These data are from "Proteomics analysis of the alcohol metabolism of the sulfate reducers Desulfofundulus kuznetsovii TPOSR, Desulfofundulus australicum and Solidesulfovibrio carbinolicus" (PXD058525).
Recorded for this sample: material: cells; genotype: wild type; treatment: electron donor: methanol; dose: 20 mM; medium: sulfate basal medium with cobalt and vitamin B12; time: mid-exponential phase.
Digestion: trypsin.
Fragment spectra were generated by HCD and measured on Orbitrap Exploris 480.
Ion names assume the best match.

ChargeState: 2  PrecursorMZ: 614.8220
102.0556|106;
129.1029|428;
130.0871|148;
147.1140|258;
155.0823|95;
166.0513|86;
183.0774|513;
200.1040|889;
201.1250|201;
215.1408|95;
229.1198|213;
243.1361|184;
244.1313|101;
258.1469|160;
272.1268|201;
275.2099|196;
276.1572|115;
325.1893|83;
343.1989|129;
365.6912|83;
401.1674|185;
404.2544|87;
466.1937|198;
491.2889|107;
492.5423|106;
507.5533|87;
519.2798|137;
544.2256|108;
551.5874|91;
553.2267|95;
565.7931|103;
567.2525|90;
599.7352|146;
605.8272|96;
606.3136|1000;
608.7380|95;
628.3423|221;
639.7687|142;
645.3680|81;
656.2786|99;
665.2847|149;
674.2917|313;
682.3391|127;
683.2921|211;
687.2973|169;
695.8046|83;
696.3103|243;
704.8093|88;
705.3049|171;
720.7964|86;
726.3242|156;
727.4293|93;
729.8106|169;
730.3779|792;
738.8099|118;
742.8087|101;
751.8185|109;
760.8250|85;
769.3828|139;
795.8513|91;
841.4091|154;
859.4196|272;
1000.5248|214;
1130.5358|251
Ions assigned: 147.1140 y1 +K; 275.2099 y2 +K; 491.2889 y4 +TD; 628.3423 y5 +H; 1000.5248 y8 +SWV; 229.1198 b2 +VE; 129.1029 y1-H2O; 130.0871 y1-NH3; 201.1250 a2; 605.8272 precursor-H2O²⁺; 606.3136 precursor-NH3²⁺; 102.0556 imm. E
Candidate peptides:
1. VESWVHTDKK | firm
Formula: C55H85N15O17 | Theoretical neutral mass: 1227.6248 Da | Mass error: +3.8 ppm | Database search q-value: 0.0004 | Source protein: Fumarate reductase iron-sulfur subunit (frdB, A0A4P6HL12) | Residues: 117-126 | Neutral mass: 1227.629 Da | Residues whose order the peaks leave open: V1-E2, S3-V5, T7-D8